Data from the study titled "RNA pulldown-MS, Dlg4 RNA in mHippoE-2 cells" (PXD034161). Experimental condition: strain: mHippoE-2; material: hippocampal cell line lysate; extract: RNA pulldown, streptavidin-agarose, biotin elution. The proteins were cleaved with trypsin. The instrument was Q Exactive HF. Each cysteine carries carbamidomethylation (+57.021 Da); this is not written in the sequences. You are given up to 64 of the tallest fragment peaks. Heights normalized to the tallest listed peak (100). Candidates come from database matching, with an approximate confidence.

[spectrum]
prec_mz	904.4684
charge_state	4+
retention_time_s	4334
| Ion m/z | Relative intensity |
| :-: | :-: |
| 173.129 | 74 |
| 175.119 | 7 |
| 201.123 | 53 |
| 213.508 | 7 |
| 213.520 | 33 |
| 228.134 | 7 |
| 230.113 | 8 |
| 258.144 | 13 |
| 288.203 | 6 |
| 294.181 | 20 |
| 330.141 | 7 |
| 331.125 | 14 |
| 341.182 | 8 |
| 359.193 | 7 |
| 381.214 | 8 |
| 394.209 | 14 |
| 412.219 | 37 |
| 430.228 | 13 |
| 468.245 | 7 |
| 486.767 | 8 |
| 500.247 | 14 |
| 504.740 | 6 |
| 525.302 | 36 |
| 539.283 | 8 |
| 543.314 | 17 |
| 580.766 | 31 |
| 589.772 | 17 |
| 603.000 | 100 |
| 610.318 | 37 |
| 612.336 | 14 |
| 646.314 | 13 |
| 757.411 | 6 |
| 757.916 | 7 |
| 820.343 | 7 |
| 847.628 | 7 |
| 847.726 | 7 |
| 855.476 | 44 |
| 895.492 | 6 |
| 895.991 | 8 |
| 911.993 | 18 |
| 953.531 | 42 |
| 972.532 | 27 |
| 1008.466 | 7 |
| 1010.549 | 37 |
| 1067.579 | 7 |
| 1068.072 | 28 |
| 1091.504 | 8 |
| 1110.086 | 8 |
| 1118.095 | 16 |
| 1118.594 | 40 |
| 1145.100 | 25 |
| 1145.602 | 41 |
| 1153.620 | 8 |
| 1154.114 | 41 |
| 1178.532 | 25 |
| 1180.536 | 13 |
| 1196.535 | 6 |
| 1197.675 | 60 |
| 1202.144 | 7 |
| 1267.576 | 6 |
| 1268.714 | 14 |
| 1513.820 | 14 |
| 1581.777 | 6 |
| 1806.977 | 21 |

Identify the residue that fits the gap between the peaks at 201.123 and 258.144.
Here the gap is 57.021, a match for glycine (G) with its residue mass of 57.021.

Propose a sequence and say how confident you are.
#1 TVGTALSSSGM[Oxidation]TSIATNNVPPVSSAAPKPTSWAAIAR, probability 99%

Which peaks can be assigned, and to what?
a2 at 173.129, y1 at 175.119, b2 at 201.123, GTA internal at 230.113, b3 at 258.144, VPP internal at 294.181, TNN internal at 330.141, b4-H2O at 341.182, b4 at 359.193, PPVS internal at 381.214, b5-H2O at 412.219, b5 at 430.228, PPVSS internal at 468.245, y9++ at 486.767, b6-H2O at 525.302, PPVSSA internal at 539.283, b6 at 543.314, y18+++ at 603.000, b7-H2O at 612.336, y15++ at 757.411, y15++ iso1 at 757.916, y17++ at 855.476, y18-NH3++ at 895.492, y18-NH3++ iso1 at 895.991, y19++ at 953.531, y9 at 972.532, b11 at 1008.466, y20++ at 1010.549, y21++ at 1067.579, b12-H2O at 1091.504, y22++ at 1118.095, y22++ iso1 at 1118.594, y23-NH3++ at 1145.100, y23-NH3++ iso1 at 1145.602, y23++ at 1153.620, b13-H2O at 1178.532, b13 at 1196.535, y11 at 1197.675, y12 at 1268.714, y15 at 1513.820, y18 at 1806.977